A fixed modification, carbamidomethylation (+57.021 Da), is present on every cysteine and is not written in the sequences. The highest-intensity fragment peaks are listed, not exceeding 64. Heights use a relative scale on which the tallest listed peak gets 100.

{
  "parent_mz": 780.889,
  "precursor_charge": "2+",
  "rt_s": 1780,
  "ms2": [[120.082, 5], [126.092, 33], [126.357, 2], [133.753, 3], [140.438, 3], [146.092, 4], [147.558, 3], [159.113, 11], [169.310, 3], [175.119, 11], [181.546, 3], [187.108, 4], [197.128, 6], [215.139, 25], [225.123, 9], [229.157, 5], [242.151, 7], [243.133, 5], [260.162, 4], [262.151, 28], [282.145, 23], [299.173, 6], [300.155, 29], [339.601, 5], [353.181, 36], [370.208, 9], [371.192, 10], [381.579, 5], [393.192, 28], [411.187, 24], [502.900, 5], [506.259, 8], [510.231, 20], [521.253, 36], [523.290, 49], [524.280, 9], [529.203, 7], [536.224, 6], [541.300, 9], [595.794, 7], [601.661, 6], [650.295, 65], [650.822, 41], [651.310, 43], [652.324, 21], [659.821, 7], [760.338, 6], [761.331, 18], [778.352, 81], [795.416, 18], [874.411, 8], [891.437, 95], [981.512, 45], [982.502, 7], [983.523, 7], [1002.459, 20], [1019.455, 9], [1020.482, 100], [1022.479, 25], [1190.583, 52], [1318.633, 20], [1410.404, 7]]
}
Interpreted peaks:
y1 +R	175.12
y2 +S	262.15
y3 +M	393.19
y4 +Q	521.25
y5 +E	650.30
y6 +Q	778.35
y7 +L	891.44
y8 +E	1020.48
y9 +K(+42.01)	1190.58
y9^2+	595.79
y10 +Q	1318.63
y10^2+	659.82
b2 +EL	243.13
b3 +Q	371.19
b4 +K(+42.01)	541.30
y6-H2O	760.34
y6-NH3	761.33
y7-NH3	874.41
y8-H2O	1002.46
y10-H2O^2+	650.82
y10-NH3^2+	651.31
b2-H2O	225.12
b3-H2O	353.18
b4-H2O	523.29
b5-H2O	652.32
a2	215.14
internal LQ	242.15
internal K(+42.01)E-H2O	282.15
internal QK(+42.01)	299.17
internal K(+42.01)E	300.16
immonium K(ac)-NH3	126.09
First choice: ELQK(+42.01)ELQEQMSR - confident, 99%
Elemental formula: C64H109N19O24S
Calculated monoisotopic mass: 1559.7614 Da
Matched intensity: 77%
Bond coverage: 10 of 11
Protein match: eIF5-mimic protein 2 (BZW1, Q7L1Q6)
Position in protein: 256-267
Precursor neutral mass: 1559.763 Da
Residues the ladder does not order: E1-L2

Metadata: This one is from Homo sapiens. The protease used was trypsin. Fragmentation by HCD.